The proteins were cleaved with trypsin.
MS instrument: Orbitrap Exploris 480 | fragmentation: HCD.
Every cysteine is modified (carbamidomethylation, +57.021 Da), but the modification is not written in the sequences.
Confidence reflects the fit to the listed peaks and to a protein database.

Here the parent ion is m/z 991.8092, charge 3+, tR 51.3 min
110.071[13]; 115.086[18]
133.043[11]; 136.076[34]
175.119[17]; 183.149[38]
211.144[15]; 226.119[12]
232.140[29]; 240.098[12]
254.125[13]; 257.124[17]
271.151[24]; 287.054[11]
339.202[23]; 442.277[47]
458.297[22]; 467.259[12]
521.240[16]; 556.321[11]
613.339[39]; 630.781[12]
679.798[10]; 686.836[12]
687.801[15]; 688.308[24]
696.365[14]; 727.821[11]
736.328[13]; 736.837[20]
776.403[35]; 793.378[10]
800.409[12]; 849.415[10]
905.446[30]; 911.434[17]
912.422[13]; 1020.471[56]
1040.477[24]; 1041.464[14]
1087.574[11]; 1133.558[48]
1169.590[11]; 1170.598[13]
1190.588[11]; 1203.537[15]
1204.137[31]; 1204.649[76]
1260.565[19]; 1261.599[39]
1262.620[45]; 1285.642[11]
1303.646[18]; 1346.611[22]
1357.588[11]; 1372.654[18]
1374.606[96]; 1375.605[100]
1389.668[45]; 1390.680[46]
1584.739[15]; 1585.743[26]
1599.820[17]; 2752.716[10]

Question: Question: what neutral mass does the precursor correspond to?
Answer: 2972.406 Da, i.e. (m/z − 1.00728) × 3.

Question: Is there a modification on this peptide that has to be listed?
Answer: No, nothing to report.

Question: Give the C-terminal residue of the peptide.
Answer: R, that is, arginine.

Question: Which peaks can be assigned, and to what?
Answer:
| m/z | ion |
|---|---|
| 136.076 | Y immonium |
| 175.119 | y1 |
| 183.149 | int PI-CO |
| 211.144 | int PI |
| 226.119 | int PGA |
| 232.140 | y2 |
| 254.125 | b2-NH3 |
| 257.124 | int QQ |
| 271.151 | b2 |
| 339.202 | int PIQ |
| 442.277 | y4 |
| 467.259 | int PIQQ |
| 556.321 | y5 |
| 613.339 | y6 |
| 630.781 | b12 2+ |
| 686.836 | y12-NH3 2+ |
| 687.801 | b13 2+ |
| 688.308 | b13 2+ isotope |
| 727.821 | b14-NH3 2+ |
| 736.328 | b14 2+ |
| 776.403 | y7 |
| 800.409 | y14 2+ |
| 905.446 | y8 |
| 911.434 | b9 |
| 912.422 | b17-NH3 2+ |
| 1020.471 | y9 |
| 1040.477 | b10 |
| 1133.558 | y10 |
| 1203.537 | b11 |
| 1260.565 | b12 |
| 1261.599 | y11 |
| 1346.611 | a13 |
| 1357.588 | b13-NH3 |
| 1372.654 | y12-NH3 |
| 1374.606 | b13 |
| 1375.605 | b13 isotope |
| 1389.668 | y12 |
| 1390.680 | y12 isotope |
| 1584.739 | b15 |
| 1585.743 | b15 isotope |
| 1599.820 | y14 |

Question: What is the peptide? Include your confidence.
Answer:
  NRPGAQATDEYGNPIQQLDEYGNPIGR (prob. 99%)

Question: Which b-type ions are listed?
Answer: b2, b9, b10, b11, b12, b13, b14 and b15.

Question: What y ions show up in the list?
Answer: y1, y2, y4, y5, y6, y7, y8, y9, y10, y11, y12 and y14.